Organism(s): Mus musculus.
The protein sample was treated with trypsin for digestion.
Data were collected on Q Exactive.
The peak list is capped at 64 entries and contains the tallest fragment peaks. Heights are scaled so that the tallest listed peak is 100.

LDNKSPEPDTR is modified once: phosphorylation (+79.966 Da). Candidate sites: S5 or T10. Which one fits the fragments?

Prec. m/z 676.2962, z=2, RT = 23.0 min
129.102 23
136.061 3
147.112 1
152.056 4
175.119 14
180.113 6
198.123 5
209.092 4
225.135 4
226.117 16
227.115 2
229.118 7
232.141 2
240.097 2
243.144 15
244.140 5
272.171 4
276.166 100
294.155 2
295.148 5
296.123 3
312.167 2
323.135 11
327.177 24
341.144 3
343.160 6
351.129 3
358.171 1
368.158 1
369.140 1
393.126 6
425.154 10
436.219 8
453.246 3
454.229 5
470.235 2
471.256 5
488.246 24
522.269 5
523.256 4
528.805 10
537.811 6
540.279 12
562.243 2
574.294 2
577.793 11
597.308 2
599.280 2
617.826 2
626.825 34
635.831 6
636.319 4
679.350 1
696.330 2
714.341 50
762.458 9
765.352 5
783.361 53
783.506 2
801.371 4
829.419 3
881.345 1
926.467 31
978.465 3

For y2 at 276.166, y4 at 488.246 and y6 at 714.341, S5 gives a match and placement on T10 gives none. It sits on S5: LDNKS[Phospho]PEPDTR.

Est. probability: 0.99
Ions assigned: y1 (175.119), y2 (276.166), y4 (488.246), y6 (714.341), y7 (881.345), y9++ (562.243), b2 (229.118), b3 (343.160), b4 (471.256), b6++ (368.158), y4-H2O (470.235), y5-H2O (599.280), y6-H2O (696.330), y7-H3PO4 (783.361), b4-H2O (453.246), b4-NH3 (454.229), b5-H3PO4 (540.279), internal-NK (243.144), internal-DNK (358.171)